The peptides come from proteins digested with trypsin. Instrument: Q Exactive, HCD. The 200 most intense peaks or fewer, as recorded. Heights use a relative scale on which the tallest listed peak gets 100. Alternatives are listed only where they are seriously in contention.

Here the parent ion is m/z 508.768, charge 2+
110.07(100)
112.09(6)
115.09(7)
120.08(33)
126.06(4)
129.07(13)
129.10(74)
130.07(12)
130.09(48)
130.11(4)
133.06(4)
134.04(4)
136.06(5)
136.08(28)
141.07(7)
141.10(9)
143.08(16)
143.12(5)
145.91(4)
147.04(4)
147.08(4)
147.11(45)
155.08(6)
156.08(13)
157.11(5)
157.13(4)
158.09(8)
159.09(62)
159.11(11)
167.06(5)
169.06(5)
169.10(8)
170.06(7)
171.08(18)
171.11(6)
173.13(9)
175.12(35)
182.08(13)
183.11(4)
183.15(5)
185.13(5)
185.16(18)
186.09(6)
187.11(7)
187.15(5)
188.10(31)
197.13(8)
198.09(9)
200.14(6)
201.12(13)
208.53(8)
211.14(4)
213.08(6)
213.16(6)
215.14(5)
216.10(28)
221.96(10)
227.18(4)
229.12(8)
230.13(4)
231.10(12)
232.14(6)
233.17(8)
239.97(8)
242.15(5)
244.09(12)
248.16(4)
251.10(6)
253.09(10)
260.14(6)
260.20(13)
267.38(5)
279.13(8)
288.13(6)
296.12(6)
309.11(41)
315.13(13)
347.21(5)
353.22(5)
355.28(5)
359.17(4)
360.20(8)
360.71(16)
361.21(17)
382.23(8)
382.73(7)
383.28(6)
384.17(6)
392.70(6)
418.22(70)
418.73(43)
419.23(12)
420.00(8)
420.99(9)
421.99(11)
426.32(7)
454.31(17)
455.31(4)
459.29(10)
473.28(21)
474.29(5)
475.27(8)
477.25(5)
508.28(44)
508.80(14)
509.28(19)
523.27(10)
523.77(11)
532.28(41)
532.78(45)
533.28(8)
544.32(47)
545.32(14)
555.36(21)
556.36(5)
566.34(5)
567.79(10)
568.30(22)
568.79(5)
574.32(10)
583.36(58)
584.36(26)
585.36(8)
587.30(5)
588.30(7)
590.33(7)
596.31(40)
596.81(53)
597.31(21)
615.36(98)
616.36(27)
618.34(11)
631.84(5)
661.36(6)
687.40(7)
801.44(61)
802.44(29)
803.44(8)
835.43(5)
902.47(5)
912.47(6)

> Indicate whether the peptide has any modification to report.
No modification to report.

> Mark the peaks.
175.12,y1
232.14,y2
360.20,y3
473.28,y4
544.32,y5
615.36,y6
801.44,y7
216.10,b2
157.11,y1-H2O
158.09,y1-NH3
198.09,b2-H2O
384.17,b3-H2O
188.10,a2
112.09,immonium R-NH3
159.09,immonium W
474.29,y4 13C
545.32,y5 13C
616.36,y6 13C
802.44,y7 13C
803.44,y7 13C2

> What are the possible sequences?
NTWAAIQGR
Confidence: 99%

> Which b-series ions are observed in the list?
b2.